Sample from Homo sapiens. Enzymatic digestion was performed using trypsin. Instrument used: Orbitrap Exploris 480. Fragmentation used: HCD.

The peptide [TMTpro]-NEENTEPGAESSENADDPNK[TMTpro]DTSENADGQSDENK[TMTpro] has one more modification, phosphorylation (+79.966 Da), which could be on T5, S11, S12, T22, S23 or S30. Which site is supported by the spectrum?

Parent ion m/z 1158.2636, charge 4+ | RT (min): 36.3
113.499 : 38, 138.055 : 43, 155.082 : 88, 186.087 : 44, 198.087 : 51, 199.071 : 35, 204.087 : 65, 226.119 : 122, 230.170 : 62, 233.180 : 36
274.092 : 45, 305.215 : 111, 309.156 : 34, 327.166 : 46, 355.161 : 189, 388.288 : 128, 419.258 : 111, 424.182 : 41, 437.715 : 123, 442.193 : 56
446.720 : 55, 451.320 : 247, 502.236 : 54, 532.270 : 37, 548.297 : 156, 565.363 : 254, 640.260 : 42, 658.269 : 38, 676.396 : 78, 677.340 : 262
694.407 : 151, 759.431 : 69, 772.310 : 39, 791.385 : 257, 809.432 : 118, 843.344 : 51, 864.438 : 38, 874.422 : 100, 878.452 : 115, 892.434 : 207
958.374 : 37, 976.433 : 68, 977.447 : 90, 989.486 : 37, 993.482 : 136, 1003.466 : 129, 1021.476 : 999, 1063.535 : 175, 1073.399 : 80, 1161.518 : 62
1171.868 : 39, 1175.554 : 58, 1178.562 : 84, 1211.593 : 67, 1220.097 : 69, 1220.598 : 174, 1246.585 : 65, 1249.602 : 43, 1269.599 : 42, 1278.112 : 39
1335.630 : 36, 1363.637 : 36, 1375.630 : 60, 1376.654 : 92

Site assignment: S30 ([TMTpro]-NEENTEPGAESSENADDPNK[TMTpro]DTSENADGQS[Phospho]DENK[TMTpro]). There is a fit between y5 at 976.433 and y7 at 1161.518 and S30, and none between y5 at 976.433 and y7 at 1161.518 and S23. Judged by y5 at 976.433 and y7 at 1161.518, the fit is to S30 and not to T22. The ion evidence from y5 at 976.433 and y7 at 1161.518 matches a modified S30 and not a modification on S12.

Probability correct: 99%
Assignments:
internal-PG 155.082
internal-NA 186.087
internal-PGA 226.119
intact tag 305.215
internal-EPGA 355.161
b1 419.258
internal-NTEP 442.193
y1 451.320
y7-H3PO4 2+ 532.270
b2 548.297
y2 565.363
y3-H2O 676.396
b3 677.340
y3 694.407
internal-DPNK[TMTpro] 759.431
b4 791.385
y4 809.432
a5 864.438
b5-H2O 874.422
y5-H3PO4 878.452
b5 892.434
y5 976.433
a6 993.482
b6-H2O 1003.466
b6 1021.476
y7-H3PO4 1063.535
y7 1161.518
b8 1175.554
y8-H3PO4 1178.562
y17-H3PO4 2+ 1220.097
y17-H3PO4 2+ isotope 1220.598
b9 1246.585
y9-H3PO4 1249.602
y10-H3PO4 1363.637
b10 1375.630